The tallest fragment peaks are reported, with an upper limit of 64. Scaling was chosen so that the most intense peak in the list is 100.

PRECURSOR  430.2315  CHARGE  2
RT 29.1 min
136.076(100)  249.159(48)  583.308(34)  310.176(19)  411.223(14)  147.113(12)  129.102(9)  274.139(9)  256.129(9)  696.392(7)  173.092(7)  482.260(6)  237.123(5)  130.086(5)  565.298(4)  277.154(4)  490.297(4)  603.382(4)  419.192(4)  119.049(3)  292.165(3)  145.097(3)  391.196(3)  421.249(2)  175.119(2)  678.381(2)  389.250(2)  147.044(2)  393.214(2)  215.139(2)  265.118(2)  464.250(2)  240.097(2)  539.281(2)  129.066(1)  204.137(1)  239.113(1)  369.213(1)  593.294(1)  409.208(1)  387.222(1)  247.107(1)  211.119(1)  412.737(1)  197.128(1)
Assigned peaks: y_1-18 (129.102), y_1-17 (130.086), immonium Y (136.076), int TA-28 (145.097), y_1 (147.113), int TA (173.092), int IT-18 (197.128), int IT (215.139), int TY-28 (237.123), int TY-18 (247.107), a_2 (249.159), int TAT-18 (256.129), int TY (265.118), int TAT (274.139), b_2 (277.154), y_2-18 (292.165), y_2 (310.176), int ITAT (387.222), y_3-18 (393.214), y_3 (411.223), y_4-18 (464.250), y_4 (482.260), y_5-18 (565.298), y_5 (583.308), y_6-18 (678.381), y_6 (696.392)
First choice: YITATYK [99%]
PTMs: none | Elemental formula: C41H62N8O12 | Error: -0.3 ppm | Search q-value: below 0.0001

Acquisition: Sample from Drosophila melanogaster. The enzyme used for digestion was trypsin. MS2 spectra: HCD, acquired on Q Exactive.